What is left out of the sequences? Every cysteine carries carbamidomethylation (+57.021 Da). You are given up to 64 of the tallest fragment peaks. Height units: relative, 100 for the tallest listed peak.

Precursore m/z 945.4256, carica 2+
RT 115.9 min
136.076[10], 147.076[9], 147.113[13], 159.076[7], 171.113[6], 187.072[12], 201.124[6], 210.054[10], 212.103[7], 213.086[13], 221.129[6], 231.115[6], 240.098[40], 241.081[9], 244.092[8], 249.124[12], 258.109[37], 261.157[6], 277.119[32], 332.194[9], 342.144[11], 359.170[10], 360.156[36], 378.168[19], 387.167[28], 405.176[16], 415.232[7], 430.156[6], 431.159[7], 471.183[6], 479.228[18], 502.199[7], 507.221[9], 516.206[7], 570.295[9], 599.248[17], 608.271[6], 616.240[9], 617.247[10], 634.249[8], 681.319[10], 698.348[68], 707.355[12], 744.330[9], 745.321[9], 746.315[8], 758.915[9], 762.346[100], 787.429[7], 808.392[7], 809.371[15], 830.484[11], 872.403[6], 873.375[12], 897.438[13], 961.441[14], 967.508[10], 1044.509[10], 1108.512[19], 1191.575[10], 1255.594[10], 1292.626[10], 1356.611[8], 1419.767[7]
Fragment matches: {"147.113": "y1", "159.076": "int GE-CO", "187.072": "int GE", "221.129": "int TF-CO", "240.098": "b2-H2O", "241.081": "b2-NH3", "249.124": "int TF", "258.109": "b2", "261.157": "y2", "277.119": "int FE", "332.194": "y3", "360.156": "int FET-H2O", "378.168": "int FET", "387.167": "b3-H2O", "405.176": "b3", "415.232": "y4-CH4SO", "431.159": "int PGEM[Oxidation]", "479.228": "y4", "502.199": "int PGEM[Oxidation]A", "516.206": "b4-H2O", "608.271": "y5", "616.240": "int PGEM[Oxidation]AN", "698.348": "y7-CH4SO", "744.330": "y7-H2O", "745.321": "y7-NH3", "762.346": "y7", "872.403": "y8-H2O", "873.375": "y8-NH3", "897.438": "y9-CH4SO", "961.441": "y9", "1044.509": "y10-CH4SO", "1108.512": "y10", "1191.575": "y11-CH4SO", "1292.626": "y12-CH4SO", "1356.611": "y12"}
Proposed sequence: EQFETFFAQPGEM[Oxidation]ANK
Certainty: very high, 99%
Other possibilities: nothing close
Formula: C84H120N20O28S
Backbone bonds with an ion: 11 of 15
Source protein: E1 ubiquitin-activating enzyme (uba-1, Q27481)
Position in protein: 699-714
Neutral mass: 1888.837 Da
Order not fixed by the main ion series: E1-Q2, T5-F6, A8-Q9, P10-G11

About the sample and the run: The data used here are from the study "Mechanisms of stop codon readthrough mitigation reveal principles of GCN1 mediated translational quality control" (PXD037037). The study's record names Caenorhabditis elegans and Homo sapiens. Digestion protease: trypsin. Peptides were fragmented with HCD and the spectra were recorded on Q Exactive HF.